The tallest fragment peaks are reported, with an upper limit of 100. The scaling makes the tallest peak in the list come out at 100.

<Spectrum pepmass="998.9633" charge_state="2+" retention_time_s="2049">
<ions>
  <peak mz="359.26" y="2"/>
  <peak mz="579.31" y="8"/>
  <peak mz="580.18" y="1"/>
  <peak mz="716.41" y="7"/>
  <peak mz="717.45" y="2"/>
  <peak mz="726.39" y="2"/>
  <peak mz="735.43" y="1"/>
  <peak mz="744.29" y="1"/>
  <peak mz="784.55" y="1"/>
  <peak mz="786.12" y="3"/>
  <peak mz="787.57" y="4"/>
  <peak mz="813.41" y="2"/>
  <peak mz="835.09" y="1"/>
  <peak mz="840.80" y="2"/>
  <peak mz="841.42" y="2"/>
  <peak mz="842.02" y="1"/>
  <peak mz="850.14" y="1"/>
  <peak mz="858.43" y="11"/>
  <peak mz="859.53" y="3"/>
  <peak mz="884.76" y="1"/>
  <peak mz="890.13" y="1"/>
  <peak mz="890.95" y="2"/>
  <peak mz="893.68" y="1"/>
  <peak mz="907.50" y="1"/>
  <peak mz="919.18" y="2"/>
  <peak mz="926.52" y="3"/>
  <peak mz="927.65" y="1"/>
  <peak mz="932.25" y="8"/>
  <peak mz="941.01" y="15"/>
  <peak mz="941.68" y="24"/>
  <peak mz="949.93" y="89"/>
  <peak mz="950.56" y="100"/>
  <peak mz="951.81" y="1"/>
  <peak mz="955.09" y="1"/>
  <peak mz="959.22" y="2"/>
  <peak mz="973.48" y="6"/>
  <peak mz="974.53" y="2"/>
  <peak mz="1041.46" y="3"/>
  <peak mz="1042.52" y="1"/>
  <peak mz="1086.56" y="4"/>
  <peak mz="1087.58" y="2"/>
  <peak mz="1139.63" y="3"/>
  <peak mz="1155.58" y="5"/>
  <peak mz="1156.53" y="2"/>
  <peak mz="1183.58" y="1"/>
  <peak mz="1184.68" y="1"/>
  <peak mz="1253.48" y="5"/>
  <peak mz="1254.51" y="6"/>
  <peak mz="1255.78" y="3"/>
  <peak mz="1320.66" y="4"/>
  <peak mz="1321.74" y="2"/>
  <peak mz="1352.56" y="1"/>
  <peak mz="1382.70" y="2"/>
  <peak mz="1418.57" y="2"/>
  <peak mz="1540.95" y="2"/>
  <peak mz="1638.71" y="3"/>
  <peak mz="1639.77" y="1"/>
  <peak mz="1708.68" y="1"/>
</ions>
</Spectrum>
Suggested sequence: ISQTSQVS(ph)IDAAHGYSPR
ID confidence: 98%
Runners-up: none found
Modifications: phosphorylation on S8
Error: +3.5 ppm
Bond coverage: 7 of 17
Organism: Mus musculus
Precursor neutral mass: 1995.912 Da
Assigned peaks:
m/z 949.93: precursor-H3PO4++
m/z 858.43: y8+
m/z 579.31: y5+
m/z 973.48: y9+
m/z 1254.51: y12-H3PO4+
m/z 1253.48: y11+
m/z 1155.58: y11-H3PO4+
m/z 787.57: y7+
m/z 1320.66: b13-H3PO4+
m/z 1086.56: y10+
m/z 859.53: y8+ isotope
m/z 786.12: y15-H3PO4++
m/z 926.52: b9-H3PO4+
m/z 1638.71: b15+
m/z 1041.46: b10-H3PO4+
m/z 1139.63: b10+
m/z 1156.53: y11-H3PO4+ isotope
m/z 1540.95: b15-H3PO4+
m/z 1087.58: y10+ isotope
m/z 974.53: y9+ isotope
m/z 1382.70: y13-H3PO4+
m/z 359.26: y3+
m/z 813.41: b8-H3PO4+
m/z 1321.74: b13-H3PO4+ isotope
m/z 927.65: b9-H3PO4+ isotope
m/z 1183.58: b12-H3PO4+
m/z 1042.52: b10-H3PO4+ isotope
m/z 1639.77: b15+ isotope
m/z 580.18: y5+ isotope
m/z 1184.68: b12-H3PO4+ isotope

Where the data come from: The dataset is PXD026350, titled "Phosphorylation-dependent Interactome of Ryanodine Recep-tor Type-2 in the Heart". Derived from Mus musculus. Cleaved with trypsin. Recorded with CID fragmentation (instrument: LTQ Orbitrap Discovery). MS2 resolution: low (0.5 m/z tolerance).